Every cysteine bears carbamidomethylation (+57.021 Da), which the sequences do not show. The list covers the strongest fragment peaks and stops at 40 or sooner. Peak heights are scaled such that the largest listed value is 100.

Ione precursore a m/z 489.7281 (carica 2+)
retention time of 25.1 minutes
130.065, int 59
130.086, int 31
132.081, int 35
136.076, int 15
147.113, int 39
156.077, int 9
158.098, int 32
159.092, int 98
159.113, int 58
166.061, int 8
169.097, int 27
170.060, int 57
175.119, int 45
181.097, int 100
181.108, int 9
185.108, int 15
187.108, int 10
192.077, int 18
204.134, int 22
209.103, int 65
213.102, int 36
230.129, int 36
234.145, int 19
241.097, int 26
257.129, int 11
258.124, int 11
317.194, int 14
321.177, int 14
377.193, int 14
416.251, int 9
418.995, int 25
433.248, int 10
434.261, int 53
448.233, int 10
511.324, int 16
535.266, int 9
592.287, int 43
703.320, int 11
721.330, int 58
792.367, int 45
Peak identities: 159.092 (immonium W), 721.330 (y7+), 792.367 (y8+), 175.119 (y1+), 592.287 (y6+), 230.129 (a2+), 317.194 (y3+), 258.124 (b2+), 703.320 (y7-H2O+), 448.233 (y4+), 535.266 (y5+)
Suggested sequence: WAEGSMAAR
Reliability: almost certain, 99%
Modifications: none | Precursor mass error: +2.8 ppm | Explained intensity: 31% | Protein match: Vitamin K-dependent protein Z (PROZ, F6SR87) | Position in protein: 357-365 | Observed mass: 977.442 Da

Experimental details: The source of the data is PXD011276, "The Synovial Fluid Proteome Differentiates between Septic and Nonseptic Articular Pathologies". Source organism: Equus caballus. The sample: material: synovial fluid; health: healthy; collection: post mortem, abattoir; extract: ProteoMiner low-abundance protein enrichment, on-bead tryptic digest. Protease used: trypsin. Acquisition was done on Q Exactive.